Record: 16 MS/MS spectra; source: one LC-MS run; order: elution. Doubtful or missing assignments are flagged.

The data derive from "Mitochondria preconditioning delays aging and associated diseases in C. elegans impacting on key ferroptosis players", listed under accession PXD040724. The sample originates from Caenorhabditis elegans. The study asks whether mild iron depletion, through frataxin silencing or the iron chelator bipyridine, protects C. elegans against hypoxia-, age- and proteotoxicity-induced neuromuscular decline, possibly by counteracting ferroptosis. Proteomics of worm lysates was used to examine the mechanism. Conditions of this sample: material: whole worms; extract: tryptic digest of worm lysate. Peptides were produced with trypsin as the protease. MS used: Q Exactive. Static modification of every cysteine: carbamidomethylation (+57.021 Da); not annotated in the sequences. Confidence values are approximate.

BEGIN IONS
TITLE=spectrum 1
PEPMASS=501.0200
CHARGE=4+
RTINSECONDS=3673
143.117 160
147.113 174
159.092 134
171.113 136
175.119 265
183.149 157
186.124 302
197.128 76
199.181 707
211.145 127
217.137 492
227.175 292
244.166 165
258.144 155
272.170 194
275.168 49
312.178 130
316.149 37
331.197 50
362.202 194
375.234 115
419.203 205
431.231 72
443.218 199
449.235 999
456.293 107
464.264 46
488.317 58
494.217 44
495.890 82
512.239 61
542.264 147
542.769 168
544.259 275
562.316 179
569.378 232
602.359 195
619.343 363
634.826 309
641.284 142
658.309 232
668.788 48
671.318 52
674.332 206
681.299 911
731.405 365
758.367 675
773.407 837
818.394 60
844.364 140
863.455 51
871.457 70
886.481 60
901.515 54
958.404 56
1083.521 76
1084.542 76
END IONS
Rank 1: GKPLADDQKLSDLGLSSQK at M+1
ID confidence: fairly confident, 90%
Ions assigned:
147.113	y1+
186.124	b2+
258.144	y2-NH3+
275.168	y2+
316.149	internal-LSD
362.202	y3+
431.231	y4-H2O+
449.235	y4+
562.316	y5+
619.343	y6+
634.826	b12++
863.455	b17++

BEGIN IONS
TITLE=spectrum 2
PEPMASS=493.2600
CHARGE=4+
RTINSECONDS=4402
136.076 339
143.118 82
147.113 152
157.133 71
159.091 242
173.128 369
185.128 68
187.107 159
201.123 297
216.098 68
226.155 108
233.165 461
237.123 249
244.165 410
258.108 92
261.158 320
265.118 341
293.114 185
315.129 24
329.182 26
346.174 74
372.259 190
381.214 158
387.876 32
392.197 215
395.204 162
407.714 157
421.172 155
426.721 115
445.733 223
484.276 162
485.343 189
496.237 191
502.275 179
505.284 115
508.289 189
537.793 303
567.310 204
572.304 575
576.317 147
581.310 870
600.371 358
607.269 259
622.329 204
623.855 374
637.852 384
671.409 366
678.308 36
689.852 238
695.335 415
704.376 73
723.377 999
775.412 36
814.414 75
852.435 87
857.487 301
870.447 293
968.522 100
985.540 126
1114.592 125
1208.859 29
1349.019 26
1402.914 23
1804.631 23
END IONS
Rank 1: RPHDRVELASLAQDFSK at M+1
ID confidence: confident, 99%
Ions assigned:
147.113	y1+
187.107	b3-H2O++
315.129	internal-AQD
381.214	y3+
387.876	b10+++
445.733	b7++
496.237	y4+
502.275	b8++
537.793	b9++
572.304	b10-H2O++
581.310	b10++
607.269	y5-NH3+
637.852	b11++
678.308	y6-NH3+
695.335	y6+
985.540	b8-H2O+

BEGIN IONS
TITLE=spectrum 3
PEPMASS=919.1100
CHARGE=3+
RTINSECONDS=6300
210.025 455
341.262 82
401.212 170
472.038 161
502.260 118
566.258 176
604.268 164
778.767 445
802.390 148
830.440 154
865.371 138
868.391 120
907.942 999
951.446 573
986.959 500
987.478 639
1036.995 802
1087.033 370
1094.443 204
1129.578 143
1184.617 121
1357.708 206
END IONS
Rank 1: ESNGPVVVASPDGGMDIEAVAEKTPER at M+1
ID confidence: leaning, 65%
Close rivals: ESN[Deamidated]GPVVVASPDGGMDIEAVAEKTPER - doubtful, 20%
The extra dalton could be deamidation or an isotope peak.
Ions assigned (best match):
401.212	y3+
502.260	y4+
566.258	b6-H2O+
830.440	y7+
907.942	y17++
951.446	y18++
986.959	y19++
1129.578	y10+
1357.708	y12+

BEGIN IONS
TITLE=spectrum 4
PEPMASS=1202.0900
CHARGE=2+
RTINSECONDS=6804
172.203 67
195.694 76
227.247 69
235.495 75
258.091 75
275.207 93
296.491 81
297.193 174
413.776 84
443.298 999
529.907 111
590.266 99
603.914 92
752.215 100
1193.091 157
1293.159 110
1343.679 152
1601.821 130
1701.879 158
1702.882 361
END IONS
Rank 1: IDGESAQTGSLEEDWDLLPAKK at M+1
ID confidence: tentative, 60%
Ions assigned:
275.207	y2+
297.193	internal-PAK
443.298	y4+
1193.091	parent-NH3++
1343.679	y11+
1701.879	y15+
1702.882	y15+ iso1

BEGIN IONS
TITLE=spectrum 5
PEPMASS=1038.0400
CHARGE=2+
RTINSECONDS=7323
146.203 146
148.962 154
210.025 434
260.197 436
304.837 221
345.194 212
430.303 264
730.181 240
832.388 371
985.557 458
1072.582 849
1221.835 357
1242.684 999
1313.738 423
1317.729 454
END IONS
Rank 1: AKEEMTAAGLSPESIEGILK at M+1
ID confidence: fairly confident, 90%
Ions assigned:
260.197	y2+
430.303	y4+
832.388	b8+
985.557	y9+
1072.582	y10+
1242.684	y12+
1313.738	y13+

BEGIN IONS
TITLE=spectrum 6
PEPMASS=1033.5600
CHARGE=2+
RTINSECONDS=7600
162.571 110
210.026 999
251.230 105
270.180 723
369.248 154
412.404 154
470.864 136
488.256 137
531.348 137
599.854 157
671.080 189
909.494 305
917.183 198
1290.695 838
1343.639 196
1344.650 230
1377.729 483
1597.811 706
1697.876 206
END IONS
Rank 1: GIVVVGYSPLGNPGSAFFRK at M+1
ID confidence: fairly confident, 90%
Ions assigned:
270.180	b3+
369.248	b4+
909.494	y8+
1290.695	y12+
1377.729	y13+
1597.811	y15+

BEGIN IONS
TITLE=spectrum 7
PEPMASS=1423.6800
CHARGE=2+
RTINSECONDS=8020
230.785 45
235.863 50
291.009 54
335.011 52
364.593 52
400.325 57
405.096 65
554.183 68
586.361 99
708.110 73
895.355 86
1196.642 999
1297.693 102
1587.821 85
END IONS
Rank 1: NINTQIEDDSETSTTPPGPFDANLLR at M+1
ID confidence: tentative, 45%
Close rivals: NIN[Deamidated]TQIEDDSETSTTPPGPFDANLLR - doubtful, 5%; N[Deamidated]INTQIEDDSETSTTPPGPFDANLLR - doubtful, 5%
The extra dalton could be deamidation or an isotope peak.
Ions assigned (best match):
586.361	y5+
1196.642	y11+
1297.693	y12+

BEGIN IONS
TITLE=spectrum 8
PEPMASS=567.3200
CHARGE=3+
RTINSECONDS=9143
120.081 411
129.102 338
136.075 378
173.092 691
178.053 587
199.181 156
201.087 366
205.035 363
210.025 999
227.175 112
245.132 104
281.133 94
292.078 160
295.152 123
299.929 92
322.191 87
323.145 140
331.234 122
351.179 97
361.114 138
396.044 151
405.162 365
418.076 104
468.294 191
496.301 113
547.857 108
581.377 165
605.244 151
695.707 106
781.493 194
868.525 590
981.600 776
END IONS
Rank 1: AECMLILSSIIHLAK at M+1
ID confidence: confident, 99%
Ions assigned:
129.102	y1-H2O+
173.092	a2+
199.181	internal-LI-CO
201.087	b2+
227.175	internal-LI
245.132	internal-ML
292.078	internal-CM
331.234	y3+
361.114	b3+
405.162	internal-CML
468.294	y4+
581.377	y5+
605.244	b5+
781.493	y7+
868.525	y8+
981.600	y9+

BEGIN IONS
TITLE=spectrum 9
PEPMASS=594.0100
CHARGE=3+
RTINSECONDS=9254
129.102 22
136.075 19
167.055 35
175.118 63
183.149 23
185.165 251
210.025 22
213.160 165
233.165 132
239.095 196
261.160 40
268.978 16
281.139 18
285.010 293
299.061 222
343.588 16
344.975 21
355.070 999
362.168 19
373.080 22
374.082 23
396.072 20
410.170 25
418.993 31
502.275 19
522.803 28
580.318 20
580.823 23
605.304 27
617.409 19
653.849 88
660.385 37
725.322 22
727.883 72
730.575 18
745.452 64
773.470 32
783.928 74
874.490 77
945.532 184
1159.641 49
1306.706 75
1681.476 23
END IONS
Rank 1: LVLFFDVAEETLVKR at M+1
ID confidence: confident, 99%
Ions assigned:
175.118	y1+
185.165	a2+
213.160	b2+
362.168	internal-FDV
410.170	internal-FFD
522.803	y9++
580.318	y10++
580.823	y10++ iso1
653.849	y11++
745.452	y6+
783.928	y13++
874.490	y7+
945.532	y8+
1159.641	y10+
1306.706	y11+

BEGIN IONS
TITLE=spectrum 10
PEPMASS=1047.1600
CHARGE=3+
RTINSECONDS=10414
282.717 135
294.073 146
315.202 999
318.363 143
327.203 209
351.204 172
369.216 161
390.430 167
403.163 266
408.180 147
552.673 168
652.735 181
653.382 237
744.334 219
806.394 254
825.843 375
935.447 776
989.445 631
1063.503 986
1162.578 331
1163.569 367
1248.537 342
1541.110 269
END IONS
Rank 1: LYMDSMHELQCLEVNLVQEYAQEPAK at M+1
ID confidence: leaning, 70%
Close rivals: LYMDSMHELQCLEVN[Deamidated]LVQEYAQEPAK - doubtful, 20%
The extra dalton could be deamidation or an isotope peak.
Ions assigned (best match):
315.202	y3+
327.203	internal-VNL
403.163	internal-CLE
806.394	y7+
825.843	b13++
935.447	y8+
1063.503	y9+
1162.578	y10+
1248.537	b10+

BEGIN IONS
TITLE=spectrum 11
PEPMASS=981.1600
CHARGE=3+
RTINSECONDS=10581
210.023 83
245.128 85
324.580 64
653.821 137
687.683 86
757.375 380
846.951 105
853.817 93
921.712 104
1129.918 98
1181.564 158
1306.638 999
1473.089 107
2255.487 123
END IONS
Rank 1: KDETCLSISFPSLGVPGFTFPEVAADR at M+1
ID confidence: tentative, 60%
Ions assigned:
245.128	internal-FP
653.821	y12++
757.375	y7+
1181.564	b10+
1306.638	y12+

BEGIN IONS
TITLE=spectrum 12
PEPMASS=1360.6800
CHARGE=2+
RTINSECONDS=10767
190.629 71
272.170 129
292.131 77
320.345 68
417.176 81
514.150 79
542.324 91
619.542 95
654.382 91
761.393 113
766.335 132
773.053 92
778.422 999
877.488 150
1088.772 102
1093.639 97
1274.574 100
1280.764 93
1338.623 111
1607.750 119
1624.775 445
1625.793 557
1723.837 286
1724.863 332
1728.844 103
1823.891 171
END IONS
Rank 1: AGYYDTILVVGTENMSQVPFYVPR at M+1
ID confidence: fairly confident, 90%
Ions assigned:
272.170	y2+
292.131	b3+
761.393	y6-NH3+
766.335	b7-H2O+
778.422	y6+
877.488	y7+
1607.750	y14-NH3+
1624.775	y14+
1723.837	y15+

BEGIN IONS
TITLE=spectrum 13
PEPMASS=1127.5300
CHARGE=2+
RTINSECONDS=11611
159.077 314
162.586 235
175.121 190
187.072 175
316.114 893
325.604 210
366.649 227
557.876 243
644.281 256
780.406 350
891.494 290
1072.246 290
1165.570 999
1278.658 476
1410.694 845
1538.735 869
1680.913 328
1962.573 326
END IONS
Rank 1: DAELNTAEMLEQQMNQLFK at M+1
ID confidence: fairly confident, 85%
Ions assigned:
159.077	a2+
187.072	b2+
316.114	b3+
644.281	b6+
780.406	y6+
1165.570	y9+
1278.658	y10+
1538.735	y12+

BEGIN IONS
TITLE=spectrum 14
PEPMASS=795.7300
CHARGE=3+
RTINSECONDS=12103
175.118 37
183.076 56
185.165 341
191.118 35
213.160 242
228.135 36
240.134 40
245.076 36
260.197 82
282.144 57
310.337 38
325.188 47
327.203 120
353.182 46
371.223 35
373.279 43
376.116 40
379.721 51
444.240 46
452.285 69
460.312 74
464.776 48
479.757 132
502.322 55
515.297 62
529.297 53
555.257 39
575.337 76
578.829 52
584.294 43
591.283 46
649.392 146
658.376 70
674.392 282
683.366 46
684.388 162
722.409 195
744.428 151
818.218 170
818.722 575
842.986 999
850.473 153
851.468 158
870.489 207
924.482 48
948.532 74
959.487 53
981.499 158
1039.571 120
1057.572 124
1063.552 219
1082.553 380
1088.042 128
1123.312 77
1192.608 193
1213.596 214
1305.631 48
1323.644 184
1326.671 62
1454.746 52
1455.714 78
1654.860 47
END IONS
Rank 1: NVIQSFSEGVMEDEGLFELLK at M+1
ID confidence: fairly confident, 90%
Ions assigned:
260.197	y2+
327.203	b3+
373.279	y3+
502.322	y4+
649.392	y5+
948.532	y8+
1063.552	y9+
1192.608	y10+
1305.631	y11-H2O+
1323.644	y11+

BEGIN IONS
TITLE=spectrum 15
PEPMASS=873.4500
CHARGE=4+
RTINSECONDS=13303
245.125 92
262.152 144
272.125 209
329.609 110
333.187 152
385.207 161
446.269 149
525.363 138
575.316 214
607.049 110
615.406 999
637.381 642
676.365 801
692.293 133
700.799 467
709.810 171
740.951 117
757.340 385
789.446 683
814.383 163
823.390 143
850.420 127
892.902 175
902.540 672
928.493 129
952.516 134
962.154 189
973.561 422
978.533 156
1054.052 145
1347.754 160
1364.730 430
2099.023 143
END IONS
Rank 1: QTFVVHNTCEDSLLASPLIYDLAILTELASR at M+1
ID confidence: tentative, 45%
Close rivals: QTFVVHN[Deamidated]TCEDSLLASPLIYDLAILTELASR - tentative, 40%
The extra dalton could be deamidation or an isotope peak.
Ions assigned (best match):
245.125	y2-NH3+
262.152	y2+
333.187	y3+
446.269	y4+
575.316	b5+
676.365	y6+
700.799	b12-H2O++
709.810	b12++
757.340	b13-H2O++
789.446	y7+
814.383	b14-NH3++
892.902	b16-H2O++
902.540	y8+
973.561	y9+
1364.730	y12+

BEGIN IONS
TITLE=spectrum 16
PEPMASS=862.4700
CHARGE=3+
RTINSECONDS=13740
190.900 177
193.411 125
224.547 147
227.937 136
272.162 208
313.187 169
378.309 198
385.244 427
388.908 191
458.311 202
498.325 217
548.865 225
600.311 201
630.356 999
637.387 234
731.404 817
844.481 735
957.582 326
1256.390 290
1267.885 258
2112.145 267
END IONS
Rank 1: SALIILAAEGAEEMEVIITGDVLAR at M+1
ID confidence: fairly confident, 90%
Ions assigned:
272.162	b3+
385.244	b4+
458.311	y4+
498.325	b5+
630.356	y6+
731.404	y7+
844.481	y8+
957.582	y9+